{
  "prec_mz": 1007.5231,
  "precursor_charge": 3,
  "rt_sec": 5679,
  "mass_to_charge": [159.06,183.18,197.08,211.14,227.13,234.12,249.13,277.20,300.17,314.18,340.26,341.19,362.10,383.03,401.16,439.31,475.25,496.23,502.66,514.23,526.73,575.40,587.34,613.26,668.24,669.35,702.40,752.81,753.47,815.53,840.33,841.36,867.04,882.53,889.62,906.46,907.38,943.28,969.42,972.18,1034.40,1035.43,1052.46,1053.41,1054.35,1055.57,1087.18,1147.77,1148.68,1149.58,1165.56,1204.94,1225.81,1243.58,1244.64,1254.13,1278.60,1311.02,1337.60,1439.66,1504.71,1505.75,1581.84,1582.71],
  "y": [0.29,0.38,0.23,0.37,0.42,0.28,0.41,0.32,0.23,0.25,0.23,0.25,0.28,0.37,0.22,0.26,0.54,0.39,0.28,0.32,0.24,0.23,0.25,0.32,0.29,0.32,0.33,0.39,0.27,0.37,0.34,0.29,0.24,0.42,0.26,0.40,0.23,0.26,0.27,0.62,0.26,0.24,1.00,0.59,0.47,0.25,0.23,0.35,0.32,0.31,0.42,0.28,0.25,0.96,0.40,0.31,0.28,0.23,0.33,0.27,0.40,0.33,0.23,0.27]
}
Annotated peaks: y5 at 587.34, y8 +GYV at 906.46, y9 +Q at 1034.40, y10++ +D at 575.40, y11 +E at 1278.60, y14 +TSD at 1581.84, y16++ +PV at 889.62, y21++ at 1204.94, y22++ +V at 1254.13, y23++ +L at 1311.02, b3 +(fo)-IDG at 314.18, b4 +S at 401.16, b5 +L at 514.23, b6 +V at 613.26, b8 +IR at 882.53, b11 +PYT at 1243.58, b13 +PV at 1439.66, y3-H2O at 341.19, y6-H2O at 668.24, b4-H2O at 383.03, b5-H2O at 496.23, y8 13C at 907.38, b11 13C at 1244.64, y14 13C at 1582.71
Interpretation: (fo)-IDGSLVIRPYTPVTSDEDQGYVDLVIK
Probability: 0.85
PTMs: formylation on the N-terminus; Calculated monoisotopic mass: 3019.5390 Da; Intensity explained: 36%; Cleavages seen: 12 of 26; From protein: NADH-cytochrome b5 reductase 1 (CYB5R1, Q9UHQ9); Protein's organism: Homo sapiens; Order not shown by the fragments: I1-G3, I7-R8, P9-T11, P12-V13, T14-D16, G20-V22, D23-K27

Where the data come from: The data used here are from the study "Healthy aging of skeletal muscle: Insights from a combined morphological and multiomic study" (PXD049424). The sample comes from Homo sapiens. Conditions of this sample: material: skeletal muscle biopsy; clinical group: healthy (no neuromuscular disorder); extract: whole tissue protein lysate, tryptic digest. Enzyme: trypsin. Acquired on Orbitrap Fusion Lumos with HCD. Fragments were measured at unit resolution, so match them within 0.5 m/z.